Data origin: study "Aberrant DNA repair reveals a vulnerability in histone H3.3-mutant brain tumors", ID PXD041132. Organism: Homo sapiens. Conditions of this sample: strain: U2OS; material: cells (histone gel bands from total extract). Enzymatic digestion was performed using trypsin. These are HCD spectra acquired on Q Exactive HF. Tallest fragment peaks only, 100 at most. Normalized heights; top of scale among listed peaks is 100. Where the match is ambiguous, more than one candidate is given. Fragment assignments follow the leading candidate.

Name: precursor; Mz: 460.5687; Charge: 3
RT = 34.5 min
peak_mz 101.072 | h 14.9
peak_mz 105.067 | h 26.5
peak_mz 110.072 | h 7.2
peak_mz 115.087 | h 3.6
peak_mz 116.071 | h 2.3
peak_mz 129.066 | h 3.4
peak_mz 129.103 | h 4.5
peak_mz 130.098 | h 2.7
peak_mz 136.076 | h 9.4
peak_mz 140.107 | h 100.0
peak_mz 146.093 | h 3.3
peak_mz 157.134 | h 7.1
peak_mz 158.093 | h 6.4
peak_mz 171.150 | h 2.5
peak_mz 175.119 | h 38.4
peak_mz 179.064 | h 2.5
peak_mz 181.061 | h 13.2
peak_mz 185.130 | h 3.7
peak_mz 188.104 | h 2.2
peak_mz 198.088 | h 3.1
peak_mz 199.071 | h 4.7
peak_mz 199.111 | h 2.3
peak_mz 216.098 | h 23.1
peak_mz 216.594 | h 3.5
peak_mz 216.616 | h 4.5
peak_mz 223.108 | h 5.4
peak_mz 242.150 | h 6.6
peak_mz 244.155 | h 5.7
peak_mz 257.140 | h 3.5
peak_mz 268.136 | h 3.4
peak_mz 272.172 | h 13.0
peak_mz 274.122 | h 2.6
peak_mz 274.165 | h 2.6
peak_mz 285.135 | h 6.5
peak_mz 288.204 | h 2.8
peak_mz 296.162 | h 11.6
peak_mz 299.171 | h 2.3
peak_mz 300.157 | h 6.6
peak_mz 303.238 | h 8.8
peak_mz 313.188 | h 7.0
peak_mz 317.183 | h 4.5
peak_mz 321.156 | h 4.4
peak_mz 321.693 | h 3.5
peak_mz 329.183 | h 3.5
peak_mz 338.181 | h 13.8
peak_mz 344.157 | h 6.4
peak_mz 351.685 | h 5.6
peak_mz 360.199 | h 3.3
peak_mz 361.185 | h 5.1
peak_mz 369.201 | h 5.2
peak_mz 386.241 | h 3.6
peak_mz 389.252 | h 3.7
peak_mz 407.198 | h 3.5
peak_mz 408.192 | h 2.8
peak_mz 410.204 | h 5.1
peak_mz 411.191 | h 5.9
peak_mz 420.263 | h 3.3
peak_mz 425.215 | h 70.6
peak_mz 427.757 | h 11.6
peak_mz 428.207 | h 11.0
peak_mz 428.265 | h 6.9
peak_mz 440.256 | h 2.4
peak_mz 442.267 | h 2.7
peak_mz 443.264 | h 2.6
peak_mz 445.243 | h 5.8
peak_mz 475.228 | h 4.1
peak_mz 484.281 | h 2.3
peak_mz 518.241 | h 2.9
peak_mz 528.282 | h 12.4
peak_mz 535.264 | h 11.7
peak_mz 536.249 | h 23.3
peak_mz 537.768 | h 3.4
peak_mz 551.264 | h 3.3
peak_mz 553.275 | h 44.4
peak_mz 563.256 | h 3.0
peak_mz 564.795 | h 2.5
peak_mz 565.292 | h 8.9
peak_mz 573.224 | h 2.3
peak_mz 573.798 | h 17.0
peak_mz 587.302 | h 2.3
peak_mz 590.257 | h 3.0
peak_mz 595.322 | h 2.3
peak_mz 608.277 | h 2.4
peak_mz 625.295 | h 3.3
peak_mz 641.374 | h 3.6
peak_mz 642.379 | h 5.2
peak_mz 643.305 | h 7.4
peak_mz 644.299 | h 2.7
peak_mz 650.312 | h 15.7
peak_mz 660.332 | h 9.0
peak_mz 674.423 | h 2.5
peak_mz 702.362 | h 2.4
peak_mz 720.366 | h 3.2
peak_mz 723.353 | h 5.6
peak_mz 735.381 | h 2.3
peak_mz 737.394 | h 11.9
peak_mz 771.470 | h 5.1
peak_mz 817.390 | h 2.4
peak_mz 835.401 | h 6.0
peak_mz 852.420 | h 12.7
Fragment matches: y1 (175.119); y2 (338.181); y3 (425.215); y4 (553.275); y5 (737.394); y5++ (369.201); y6 (852.420); b2 (216.098); b3 (344.157); b4 (528.282); b5 (643.305); y1-NH3 (158.093); y2-NH3 (321.156); y3-NH3 (408.192); y4-H2O (535.264); y4-NH3 (536.249); y4-H2O++ (268.136); y5-NH3 (720.366); y5-H2O++ (360.199); y6-NH3 (835.401); y8-H2O++ (573.798); b2-H2O (198.088); b2-NH3 (199.071); b5-H2O (625.295); a2 (188.104); int K[Propionyl]D (300.157); int QK[Propionyl] (313.188); Imm-Q (101.072); Imm-Y (136.076)
ID: SQQK[Propionyl]DK[Propionyl]QSYR, 0.90
Mods: propionylation on K4 and propionylation on K6; Chemical formula: C58H94N18O21; Theoretical neutral mass: 1378.6841 Da; Intensity explained: 46%; Backbone bonds with an ion: 8 of 9